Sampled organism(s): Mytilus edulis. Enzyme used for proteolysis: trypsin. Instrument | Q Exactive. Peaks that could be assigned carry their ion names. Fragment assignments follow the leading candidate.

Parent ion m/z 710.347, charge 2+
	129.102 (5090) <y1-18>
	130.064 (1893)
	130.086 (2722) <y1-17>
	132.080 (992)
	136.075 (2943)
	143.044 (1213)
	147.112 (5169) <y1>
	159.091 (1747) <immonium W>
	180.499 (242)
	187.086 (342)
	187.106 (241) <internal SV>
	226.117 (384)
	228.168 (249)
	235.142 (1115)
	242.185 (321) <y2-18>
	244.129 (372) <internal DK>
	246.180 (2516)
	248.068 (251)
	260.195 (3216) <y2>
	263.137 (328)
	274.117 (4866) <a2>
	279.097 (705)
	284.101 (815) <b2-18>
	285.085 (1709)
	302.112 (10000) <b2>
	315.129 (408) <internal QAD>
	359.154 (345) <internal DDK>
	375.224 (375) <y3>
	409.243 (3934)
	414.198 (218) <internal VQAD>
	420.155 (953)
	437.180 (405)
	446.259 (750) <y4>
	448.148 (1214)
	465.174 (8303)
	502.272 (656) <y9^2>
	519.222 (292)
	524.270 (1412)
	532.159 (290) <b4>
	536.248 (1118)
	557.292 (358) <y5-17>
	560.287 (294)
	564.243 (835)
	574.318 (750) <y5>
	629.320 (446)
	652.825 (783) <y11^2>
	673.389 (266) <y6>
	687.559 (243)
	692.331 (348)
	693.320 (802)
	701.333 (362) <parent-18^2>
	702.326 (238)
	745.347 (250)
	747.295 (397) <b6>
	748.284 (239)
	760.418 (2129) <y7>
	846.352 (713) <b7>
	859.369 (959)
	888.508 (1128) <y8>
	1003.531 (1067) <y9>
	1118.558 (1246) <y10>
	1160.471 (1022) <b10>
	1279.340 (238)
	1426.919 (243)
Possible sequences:
- DWDDKSVQADIK (90%)
Modifications: none
Formula: C61H94N16O23
Calculated monoisotopic mass: 1418.6678 Da
Neutral mass: 1418.679 Da